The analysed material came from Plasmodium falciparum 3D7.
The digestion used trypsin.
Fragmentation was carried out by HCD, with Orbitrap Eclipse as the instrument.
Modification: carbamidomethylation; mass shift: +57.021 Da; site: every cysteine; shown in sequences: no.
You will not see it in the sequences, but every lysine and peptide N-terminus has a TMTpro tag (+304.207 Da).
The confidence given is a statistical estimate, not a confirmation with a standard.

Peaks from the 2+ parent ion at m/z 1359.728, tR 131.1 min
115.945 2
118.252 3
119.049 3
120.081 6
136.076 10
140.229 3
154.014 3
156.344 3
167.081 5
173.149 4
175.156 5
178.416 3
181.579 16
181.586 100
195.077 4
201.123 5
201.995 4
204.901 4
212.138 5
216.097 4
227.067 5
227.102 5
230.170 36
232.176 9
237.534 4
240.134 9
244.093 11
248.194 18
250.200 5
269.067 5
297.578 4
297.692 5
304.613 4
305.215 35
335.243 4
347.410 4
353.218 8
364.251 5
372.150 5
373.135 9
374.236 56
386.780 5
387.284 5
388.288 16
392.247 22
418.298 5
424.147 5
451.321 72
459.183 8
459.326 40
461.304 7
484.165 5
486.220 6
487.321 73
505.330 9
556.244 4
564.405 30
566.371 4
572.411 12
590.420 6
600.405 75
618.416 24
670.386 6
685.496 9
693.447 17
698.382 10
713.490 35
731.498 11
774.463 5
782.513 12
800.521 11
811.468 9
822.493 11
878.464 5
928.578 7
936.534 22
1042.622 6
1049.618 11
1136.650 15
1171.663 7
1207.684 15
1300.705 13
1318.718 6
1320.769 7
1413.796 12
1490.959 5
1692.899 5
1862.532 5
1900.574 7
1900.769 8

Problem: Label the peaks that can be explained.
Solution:
- y1 +K, 451.321
- y2 +L, 564.405
- y3 +E, 693.447
- y4 +E, 822.493
- y5 +N, 936.534
- y6 +L, 1049.618
- y7 +S, 1136.650
- y8 +A, 1207.684
- y9 +I, 1320.769
- y12 +NEE, 1692.899
- b3 +S[+79.9663]IL, 698.382
- b4 +I, 811.468
- b2-98, 487.321
- b3-98, 600.405
- b4-98, 713.490
- b5-98, 800.521
- b6-98, 928.578
- b7-98, 1042.622
- b8-98, 1171.663
- b9-98, 1300.705
- b10-98, 1413.796
- a3, 670.386
- internal-IS, 201.123
- internal-SQ, 216.097
- internal-NE, 244.093
- internal-QNE, 372.150
- internal-NEE, 373.135
- internal-SQNE, 459.183
- internal-NEEI, 486.220
- intact tag, 305.215

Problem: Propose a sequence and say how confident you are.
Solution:
- S[+79.9663]ILISQNEEIASLNEELK (prob. 98%)